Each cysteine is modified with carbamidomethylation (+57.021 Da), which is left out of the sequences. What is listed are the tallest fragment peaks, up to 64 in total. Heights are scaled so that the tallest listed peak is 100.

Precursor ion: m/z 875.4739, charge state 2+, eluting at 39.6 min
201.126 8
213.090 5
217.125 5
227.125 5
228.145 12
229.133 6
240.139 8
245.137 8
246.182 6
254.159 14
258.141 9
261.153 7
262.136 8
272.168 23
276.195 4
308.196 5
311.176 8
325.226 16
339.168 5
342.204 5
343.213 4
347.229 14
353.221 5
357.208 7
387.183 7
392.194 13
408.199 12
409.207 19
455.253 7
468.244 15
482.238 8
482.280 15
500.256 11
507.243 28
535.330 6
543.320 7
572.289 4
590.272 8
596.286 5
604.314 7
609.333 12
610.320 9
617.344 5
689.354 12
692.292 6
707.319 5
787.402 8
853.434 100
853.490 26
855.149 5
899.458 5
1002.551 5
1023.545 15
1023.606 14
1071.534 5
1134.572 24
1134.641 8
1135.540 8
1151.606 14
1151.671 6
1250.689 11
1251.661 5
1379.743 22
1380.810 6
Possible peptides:
#1 LGTVEVQGLPFFDTVK | 0.99
Modified residues: none; Calculated monoisotopic mass: 1748.9349 Da; Precursor mass error: -0.9 ppm; Explained intensity: 48%; Bonds covered: 9 of 15; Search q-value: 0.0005; Taxon: Corchorus olitorius; Measured neutral mass: 1748.933 Da
Annotated peaks:
201.126 → internal TV
240.139 → internal GTV-H2O
246.182 → y2
254.159 → b3-H2O
258.141 → internal GTV
272.168 → b3
347.229 → y3
353.221 → b4-H2O
387.183 → internal GTVE
392.194 → internal PFF
482.280 → b5-H2O
500.256 → b5
609.333 → y5
617.344 → y11-NH3++
853.434 → y7
1023.545 → y9
1134.572 → y10-NH3
1151.606 → y10
1250.689 → y11
1379.743 → y12

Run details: Taxonomy: Corchorus olitorius. The study builds a reference extracellular matrix (cell wall) proteome of jute seedlings, the stem-rot-susceptible cultivar O-4. The ECM fraction was purified by mechanical disruption and CaCl2 extraction, checked for purity against crude extract and supernatants on 1-D gels, and gel bands of the enriched fraction were identified by LC-MS/MS in three biological replicates. Experimental condition: strain: O-4; material: seedling. The enzyme used for digestion was trypsin. Mass spectrometer: TripleTOF 6600.